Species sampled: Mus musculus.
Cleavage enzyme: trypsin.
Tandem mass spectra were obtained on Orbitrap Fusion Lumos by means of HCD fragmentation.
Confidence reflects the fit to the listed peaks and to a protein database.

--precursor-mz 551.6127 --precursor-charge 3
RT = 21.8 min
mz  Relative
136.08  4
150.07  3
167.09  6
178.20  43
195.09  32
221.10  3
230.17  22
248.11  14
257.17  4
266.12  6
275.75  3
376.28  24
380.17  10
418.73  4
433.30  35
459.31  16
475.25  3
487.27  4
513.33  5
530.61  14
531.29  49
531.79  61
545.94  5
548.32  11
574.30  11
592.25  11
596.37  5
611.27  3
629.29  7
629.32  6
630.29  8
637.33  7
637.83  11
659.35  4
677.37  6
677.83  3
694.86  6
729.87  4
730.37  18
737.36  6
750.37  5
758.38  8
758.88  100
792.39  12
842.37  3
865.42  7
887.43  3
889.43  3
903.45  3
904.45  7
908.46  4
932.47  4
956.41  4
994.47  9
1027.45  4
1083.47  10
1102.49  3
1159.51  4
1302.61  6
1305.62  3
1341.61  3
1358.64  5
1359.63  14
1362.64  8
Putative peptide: HGANPDLRDEDGK(tmt) [99%]
Elemental formula: C65[13C]4H110N21[15N]O25; Calculated mass: 1651.8117 Da; Error: +2.8 ppm; Intensity explained: 44%; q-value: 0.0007; Protein match: E3 ubiquitin-protein ligase HECTD1 (Hectd1, Q69ZR2); Position in protein: 450-462; Organism: Mus musculus; Order taken from the database: P5-D6, L7-R8
Assigned peaks:
376.28  y1+
433.30  y2+
548.32  y3+
677.37  y4+
792.39  y5+
531.29  y7++
637.33  y9++
729.87  y11++
758.38  y12++
195.09  b2+
266.12  b3+
380.17  b4+
592.25  b6+
659.35  y4-H2O+
248.11  b3-H2O+
167.09  a2+
230.17  whole tag
531.79  y7++ isotope